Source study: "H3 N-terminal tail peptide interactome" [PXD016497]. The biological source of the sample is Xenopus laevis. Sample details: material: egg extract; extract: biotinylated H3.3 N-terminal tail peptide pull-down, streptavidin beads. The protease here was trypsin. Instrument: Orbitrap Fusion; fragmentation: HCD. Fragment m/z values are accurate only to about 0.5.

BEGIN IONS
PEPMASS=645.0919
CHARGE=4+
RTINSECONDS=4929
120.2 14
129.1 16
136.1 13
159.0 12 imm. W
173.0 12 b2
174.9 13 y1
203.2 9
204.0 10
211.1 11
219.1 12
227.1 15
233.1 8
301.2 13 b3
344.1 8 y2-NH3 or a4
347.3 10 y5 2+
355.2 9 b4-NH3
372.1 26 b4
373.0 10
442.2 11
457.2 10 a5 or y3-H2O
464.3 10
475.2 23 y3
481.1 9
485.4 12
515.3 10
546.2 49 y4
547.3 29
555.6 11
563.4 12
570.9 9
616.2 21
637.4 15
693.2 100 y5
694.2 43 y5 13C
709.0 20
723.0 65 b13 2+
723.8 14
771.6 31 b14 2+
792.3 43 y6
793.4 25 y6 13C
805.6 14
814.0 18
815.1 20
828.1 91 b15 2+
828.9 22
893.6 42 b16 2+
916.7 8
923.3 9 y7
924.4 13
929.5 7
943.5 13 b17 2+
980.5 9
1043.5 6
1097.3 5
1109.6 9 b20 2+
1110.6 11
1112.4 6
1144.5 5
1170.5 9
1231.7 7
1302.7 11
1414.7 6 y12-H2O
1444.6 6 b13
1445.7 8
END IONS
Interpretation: TAQAIKDFNREGLPLMVFANWR [almost certain, 99%]
PTMs: none
Intensity explained: 58%
Cleavages seen: 12 of 21
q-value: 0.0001